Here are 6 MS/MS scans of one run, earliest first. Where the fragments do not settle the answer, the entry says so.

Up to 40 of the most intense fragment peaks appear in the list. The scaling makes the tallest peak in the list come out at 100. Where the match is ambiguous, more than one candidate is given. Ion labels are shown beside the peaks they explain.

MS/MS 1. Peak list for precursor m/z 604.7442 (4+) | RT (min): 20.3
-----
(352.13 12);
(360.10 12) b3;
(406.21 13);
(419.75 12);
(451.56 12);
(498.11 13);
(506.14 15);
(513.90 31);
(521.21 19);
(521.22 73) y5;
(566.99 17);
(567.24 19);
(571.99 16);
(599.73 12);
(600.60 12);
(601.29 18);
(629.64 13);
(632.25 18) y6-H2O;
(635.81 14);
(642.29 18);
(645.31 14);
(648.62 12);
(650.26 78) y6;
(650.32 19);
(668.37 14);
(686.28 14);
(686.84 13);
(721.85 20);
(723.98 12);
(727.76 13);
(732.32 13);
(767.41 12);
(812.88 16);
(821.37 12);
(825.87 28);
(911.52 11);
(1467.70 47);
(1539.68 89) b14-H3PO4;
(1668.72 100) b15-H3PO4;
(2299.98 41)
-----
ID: DDEEKPKIEDVGS[Phospho]DEEDDSGK (tentative)

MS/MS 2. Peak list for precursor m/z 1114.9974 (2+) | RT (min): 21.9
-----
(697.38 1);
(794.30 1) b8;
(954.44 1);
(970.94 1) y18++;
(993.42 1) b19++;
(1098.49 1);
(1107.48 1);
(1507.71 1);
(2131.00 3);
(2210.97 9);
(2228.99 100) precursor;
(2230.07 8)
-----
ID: NSSS[Phospho]PVAATPASVNTT[Phospho]PDKPK (speculative) or NSSS[Phospho]PVAATPAS[Phospho]VNTTPDKPK (speculative) or NSSS[Phospho]PVAAT[Phospho]PASVNTTPDKPK (speculative) or NSSS[Phospho]PVAATPASVNT[Phospho]TPDKPK (speculative)

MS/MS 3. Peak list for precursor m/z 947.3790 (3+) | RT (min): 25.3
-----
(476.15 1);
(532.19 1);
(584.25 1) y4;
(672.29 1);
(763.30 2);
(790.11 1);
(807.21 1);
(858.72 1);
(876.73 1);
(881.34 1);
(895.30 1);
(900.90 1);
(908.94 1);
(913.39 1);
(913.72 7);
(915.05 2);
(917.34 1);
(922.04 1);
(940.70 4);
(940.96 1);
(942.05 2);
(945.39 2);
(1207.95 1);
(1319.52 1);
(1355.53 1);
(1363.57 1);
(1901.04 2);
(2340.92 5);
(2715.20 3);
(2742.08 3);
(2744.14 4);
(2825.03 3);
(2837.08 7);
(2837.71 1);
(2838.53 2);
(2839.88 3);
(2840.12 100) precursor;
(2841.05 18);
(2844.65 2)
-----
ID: S[Phospho]PDEATAADQESEDDLSASRTS[Phospho]LER (speculative) or SPDEATAADQESEDDLSAS[Phospho]RTS[Phospho]LER (speculative)

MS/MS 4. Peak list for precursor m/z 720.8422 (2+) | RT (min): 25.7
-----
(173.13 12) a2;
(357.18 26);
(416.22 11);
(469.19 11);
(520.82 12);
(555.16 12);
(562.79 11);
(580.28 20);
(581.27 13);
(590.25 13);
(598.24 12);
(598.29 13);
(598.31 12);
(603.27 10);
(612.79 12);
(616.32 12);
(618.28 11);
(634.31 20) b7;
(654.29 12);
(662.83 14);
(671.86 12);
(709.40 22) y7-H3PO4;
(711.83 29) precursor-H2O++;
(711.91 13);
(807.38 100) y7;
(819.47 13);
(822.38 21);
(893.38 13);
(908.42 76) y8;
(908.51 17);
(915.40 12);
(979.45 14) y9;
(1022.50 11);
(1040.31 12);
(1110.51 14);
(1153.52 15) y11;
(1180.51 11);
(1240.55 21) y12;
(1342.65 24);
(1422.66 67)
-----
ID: SLSSSATPLSS[Phospho]PAR (fair) or SLSSSATPLS[Phospho]SPAR (speculative)

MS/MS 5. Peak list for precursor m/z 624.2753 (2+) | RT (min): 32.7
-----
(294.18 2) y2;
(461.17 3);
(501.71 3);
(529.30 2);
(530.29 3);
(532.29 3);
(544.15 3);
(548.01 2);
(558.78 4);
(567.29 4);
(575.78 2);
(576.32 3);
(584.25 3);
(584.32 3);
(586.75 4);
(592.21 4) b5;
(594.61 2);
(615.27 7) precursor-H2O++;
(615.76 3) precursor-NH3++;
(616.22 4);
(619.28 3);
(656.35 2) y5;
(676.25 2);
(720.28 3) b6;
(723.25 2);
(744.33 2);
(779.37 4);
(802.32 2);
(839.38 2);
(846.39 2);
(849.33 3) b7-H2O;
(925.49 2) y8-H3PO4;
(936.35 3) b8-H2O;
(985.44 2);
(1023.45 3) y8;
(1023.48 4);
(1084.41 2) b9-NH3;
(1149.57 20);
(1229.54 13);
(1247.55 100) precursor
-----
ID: SHS[Phospho]SIQFSFK (tentative) or SHSS[Phospho]IQFSFK (speculative) or S[Phospho]HSSIQFSFK (speculative)

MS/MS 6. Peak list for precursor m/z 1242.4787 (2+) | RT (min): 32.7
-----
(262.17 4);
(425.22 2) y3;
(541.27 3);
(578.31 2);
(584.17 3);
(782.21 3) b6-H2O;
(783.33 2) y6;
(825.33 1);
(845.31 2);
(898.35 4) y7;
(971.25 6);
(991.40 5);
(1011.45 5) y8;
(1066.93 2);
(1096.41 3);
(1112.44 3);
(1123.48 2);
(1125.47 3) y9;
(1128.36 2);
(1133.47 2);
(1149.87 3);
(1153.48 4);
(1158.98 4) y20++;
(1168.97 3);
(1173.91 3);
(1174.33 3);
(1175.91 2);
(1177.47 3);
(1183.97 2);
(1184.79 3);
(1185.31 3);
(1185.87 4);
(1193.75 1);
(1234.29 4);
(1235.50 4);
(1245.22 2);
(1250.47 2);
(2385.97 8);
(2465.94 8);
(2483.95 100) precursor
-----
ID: S[Phospho]WDDSESSGTNLNIDNEDYSR (fair) or SWDDS[Phospho]ESSGTNLNIDNEDYSR (speculative)

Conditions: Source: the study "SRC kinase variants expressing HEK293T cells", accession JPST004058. The sample material stems from Homo sapiens. The sample: strain: HEK293T; material: cell lysate; extract: TiO2 phosphopeptide enrichment; genotype: GFP only (control). The digest was prepared with trypsin.